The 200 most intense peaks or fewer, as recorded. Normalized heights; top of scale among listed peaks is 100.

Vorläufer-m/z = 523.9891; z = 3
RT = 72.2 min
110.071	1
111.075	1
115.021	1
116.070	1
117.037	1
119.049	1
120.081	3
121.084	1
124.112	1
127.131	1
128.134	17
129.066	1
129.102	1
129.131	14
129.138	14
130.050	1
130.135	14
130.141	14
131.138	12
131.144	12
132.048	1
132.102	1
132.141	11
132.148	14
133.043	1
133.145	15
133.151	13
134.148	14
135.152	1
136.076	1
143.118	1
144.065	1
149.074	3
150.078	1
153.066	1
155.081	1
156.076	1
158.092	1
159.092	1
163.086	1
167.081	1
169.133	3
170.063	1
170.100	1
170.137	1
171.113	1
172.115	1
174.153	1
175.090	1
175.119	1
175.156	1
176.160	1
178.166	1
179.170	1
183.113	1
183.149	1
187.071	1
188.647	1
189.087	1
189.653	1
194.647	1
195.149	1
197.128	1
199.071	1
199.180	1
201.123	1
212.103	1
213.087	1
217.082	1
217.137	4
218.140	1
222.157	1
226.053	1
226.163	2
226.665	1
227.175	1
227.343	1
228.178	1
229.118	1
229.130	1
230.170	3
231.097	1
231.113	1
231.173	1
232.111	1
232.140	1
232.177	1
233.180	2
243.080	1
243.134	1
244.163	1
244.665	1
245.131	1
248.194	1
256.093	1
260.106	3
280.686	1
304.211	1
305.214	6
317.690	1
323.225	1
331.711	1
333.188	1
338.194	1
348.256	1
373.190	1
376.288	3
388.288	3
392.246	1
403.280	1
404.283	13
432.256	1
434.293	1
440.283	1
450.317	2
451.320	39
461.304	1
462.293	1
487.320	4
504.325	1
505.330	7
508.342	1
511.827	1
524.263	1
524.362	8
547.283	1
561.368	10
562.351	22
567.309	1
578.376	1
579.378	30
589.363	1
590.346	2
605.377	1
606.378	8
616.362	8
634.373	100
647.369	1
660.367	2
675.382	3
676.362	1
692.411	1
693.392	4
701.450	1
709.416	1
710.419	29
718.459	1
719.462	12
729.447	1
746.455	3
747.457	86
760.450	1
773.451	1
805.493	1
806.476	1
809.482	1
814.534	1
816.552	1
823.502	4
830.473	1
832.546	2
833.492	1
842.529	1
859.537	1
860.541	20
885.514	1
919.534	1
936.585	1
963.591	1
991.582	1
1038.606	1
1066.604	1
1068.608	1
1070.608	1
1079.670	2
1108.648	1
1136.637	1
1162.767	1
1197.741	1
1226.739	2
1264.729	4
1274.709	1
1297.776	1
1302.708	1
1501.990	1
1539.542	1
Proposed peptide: [+304.2071]-VTEIIMQK[+304.2071]
Estimated probability: 0.99
PTMs: a TMTpro tag on the N-terminus and a TMTpro tag on K8 | Elemental formula: C58[13C]14H126N12[15N]4O19S | Monoisotopic mass: 1568.9457 Da | Backbone bonds with an ion: 7 of 7 | Observed mass: 1568.945 Da | Residues the ladder does not order: none
Ions assigned: 127.13 (tag reporter); 128.13 (tag reporter); 129.13 (tag reporter); 129.14 (tag reporter); 130.14 (tag reporter); 130.14 (tag reporter); 131.14 (tag reporter); 131.14 (tag reporter); 132.14 (tag reporter); 132.15 (tag reporter); 133.15 (tag reporter); 133.15 (tag reporter); 134.15 (tag reporter); 135.15 (tag reporter); 199.18 (II-CO internal); 213.09 (TE-H2O internal); 217.14 (IM-CO internal); 218.14 (IM-CO internal 13C); 226.16 (y1^2+); 226.67 (y1^2+ 13C); 227.18 (II internal); 228.18 (II internal 13C); 231.10 (TE internal); 232.11 (MQ-CO internal); 243.13 (EI internal); 245.13 (IM internal); 260.11 (MQ internal); 305.21 (cleaved tag); 373.19 (IMQ internal); 376.29 (a1); 404.28 (b1); 434.29 (y1-NH3); 451.32 (y1); 487.32 (b2-H2O); 505.33 (b2); 561.37 (y2-H2O); 562.35 (y2-NH3); 579.38 (y2); 606.38 (a3); 616.36 (b3-H2O); 634.37 (b3); 692.41 (y3-H2O); 693.39 (y3-NH3); 710.42 (y3); 719.46 (a4); 729.45 (b4-H2O); 747.46 (b4); 805.49 (y4-H2O); 806.48 (y4-NH3); 823.50 (y4); 832.55 (a5); 842.53 (b5-H2O); 860.54 (b5); 936.59 (y5); 963.59 (a6); 991.58 (b6)

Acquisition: The biological material was derived from Rattus norvegicus. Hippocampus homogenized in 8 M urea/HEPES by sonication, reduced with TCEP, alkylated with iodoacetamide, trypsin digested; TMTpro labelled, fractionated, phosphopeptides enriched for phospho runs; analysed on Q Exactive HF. The sample: material: hippocampus; time: aged (70 weeks old at start); tmt mix: ethanol gavage and water gavage rats; fraction: 12. Proteolysis was carried out with trypsin. MS used: Q Exactive HF.